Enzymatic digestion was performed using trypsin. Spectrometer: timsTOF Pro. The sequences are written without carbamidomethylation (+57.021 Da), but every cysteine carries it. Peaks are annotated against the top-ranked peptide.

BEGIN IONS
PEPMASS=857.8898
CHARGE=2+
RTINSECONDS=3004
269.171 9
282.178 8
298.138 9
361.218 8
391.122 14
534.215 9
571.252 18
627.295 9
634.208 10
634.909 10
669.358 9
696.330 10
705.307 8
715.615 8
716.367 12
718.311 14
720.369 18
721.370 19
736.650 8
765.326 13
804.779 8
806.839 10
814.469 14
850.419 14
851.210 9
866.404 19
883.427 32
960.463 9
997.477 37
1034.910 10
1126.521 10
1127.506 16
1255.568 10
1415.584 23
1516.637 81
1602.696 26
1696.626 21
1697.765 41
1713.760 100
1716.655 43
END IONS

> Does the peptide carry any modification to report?
Modifications to report: none.

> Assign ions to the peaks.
{"361.218": "y(3) +SVR", "720.369": "y(6) +MEV", "883.427": "y(7) +Y", "997.477": "y(8) +N", "1126.521": "y(9) +E", "1255.568": "y(10) +E", "1415.584": "y(11) +C", "1516.637": "y(12) +T", "718.311": "b(6)", "866.404": "y(7)-NH3", "282.178": "b(3)-H2O", "571.252": "b(5)-H2O"}

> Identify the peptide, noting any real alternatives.
VVTCEENYMEVSVR [0.99]

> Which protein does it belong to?
Zona pellucida protein AX 4 isoform X1 (zpax4, A0A6P6PNG0, Carassius auratus), residues 146 to 159; it is shared, with other genes numbering 7.